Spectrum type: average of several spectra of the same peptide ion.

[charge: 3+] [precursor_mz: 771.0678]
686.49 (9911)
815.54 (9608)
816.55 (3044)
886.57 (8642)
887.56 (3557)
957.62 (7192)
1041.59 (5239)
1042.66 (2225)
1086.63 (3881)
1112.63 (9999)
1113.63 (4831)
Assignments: 686.49 -> y6, 815.54 -> y7 +E, 886.57 -> y8 +A, 957.62 -> y9 +A, 1086.63 -> y10 +E, 1041.59 -> b10, 1112.63 -> b11 or y21^2, 816.55 -> y7 iso1, 887.56 -> y8 iso1, 1042.66 -> b10 iso1
Rank 1: SLTSSHSDLLALEAAEGNNILR [90%]
Elemental formula: C97H163N29O36
Backbone bonds with an ion: 6 of 21

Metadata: The sample was prepared from Zea mays. MS/MS fragmentation: HCD. Fragment tolerance: 0.5 m/z.